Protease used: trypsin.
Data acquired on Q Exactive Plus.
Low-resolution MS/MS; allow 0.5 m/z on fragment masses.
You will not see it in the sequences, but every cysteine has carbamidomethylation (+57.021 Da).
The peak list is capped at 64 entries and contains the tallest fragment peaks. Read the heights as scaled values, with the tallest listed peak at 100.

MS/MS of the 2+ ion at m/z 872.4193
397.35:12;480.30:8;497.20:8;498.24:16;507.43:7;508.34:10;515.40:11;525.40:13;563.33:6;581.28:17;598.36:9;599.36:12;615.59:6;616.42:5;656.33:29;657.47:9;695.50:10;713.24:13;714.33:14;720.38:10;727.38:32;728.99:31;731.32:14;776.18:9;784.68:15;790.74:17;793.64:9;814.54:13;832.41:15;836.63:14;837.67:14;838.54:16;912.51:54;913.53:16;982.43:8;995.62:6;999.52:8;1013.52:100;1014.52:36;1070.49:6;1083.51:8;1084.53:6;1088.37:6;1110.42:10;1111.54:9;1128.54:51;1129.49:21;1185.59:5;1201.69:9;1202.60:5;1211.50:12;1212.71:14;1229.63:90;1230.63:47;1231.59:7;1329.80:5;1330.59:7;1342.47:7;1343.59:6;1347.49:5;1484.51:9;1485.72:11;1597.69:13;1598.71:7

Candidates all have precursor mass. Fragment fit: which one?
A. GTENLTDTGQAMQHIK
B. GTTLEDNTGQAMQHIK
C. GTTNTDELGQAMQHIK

A

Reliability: firm
Fragment ions:
y3	397.35
b5-18	497.20
b5-17	498.24
y4-17	508.34
y4	525.40
b6-18	598.36
b6-17	599.36
y11^2	615.59
y5	656.33
y5+i	657.47
b7-18	713.24
b7-17	714.33
y6	727.38
y13^2	728.99
b7	731.32
y14^2	793.64
b8	832.41
y8	912.51
y8+i	913.53
y9-18	995.62
b10-18	999.52
y9	1013.52
y9+i	1014.52
b11-18	1070.49
b11	1088.37
y10	1128.54
y10+i	1129.49
y11-18	1211.50
y11	1229.63
y11+i	1230.63
b13-17	1330.59
b13	1347.49
b14	1484.51
b15	1597.69
b15+i	1598.71